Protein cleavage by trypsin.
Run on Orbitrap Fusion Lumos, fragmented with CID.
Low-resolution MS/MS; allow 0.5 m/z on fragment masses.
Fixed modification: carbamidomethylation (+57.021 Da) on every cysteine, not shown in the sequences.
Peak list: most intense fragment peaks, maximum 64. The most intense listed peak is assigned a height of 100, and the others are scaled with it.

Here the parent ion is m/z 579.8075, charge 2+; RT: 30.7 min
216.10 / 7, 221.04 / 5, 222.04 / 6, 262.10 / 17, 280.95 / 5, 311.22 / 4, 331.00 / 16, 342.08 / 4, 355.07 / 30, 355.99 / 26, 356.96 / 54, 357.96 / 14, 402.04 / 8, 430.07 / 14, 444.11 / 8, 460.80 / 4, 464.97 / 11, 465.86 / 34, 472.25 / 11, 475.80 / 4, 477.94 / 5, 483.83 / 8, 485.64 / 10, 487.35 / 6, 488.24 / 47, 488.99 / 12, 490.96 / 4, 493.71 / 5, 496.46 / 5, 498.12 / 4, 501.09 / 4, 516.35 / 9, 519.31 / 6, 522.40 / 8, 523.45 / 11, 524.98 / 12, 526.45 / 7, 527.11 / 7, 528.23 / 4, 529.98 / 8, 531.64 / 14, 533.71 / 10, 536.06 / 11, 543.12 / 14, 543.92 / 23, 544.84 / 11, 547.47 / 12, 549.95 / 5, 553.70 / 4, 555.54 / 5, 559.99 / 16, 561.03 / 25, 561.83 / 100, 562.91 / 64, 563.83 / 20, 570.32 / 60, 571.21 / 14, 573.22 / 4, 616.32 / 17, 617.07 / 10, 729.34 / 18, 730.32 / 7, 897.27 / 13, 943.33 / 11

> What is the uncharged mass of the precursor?
1157.600 Da [(m/z − 1.00728) × 2].

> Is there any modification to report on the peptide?
No, nothing to report.

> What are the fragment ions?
{"p-H2O++": 570.32, "y4": 488.24, "y6": 729.34, "y2": 262.10, "y5": 616.32, "b3": 331.00, "b5": 543.12, "b4": 430.07, "b8": 897.27, "y8": 943.33, "y8++": 472.25, "a4": 402.04, "b2": 216.10, "y6 iso1": 730.32}

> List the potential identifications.
1) SQDVLKPESR - 99%

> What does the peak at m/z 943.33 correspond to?
m/z 943.33, ion y8, the last 8 residues (DVLKPESR), charge 1+.

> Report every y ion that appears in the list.
y2, y4, y5, y6 and y8.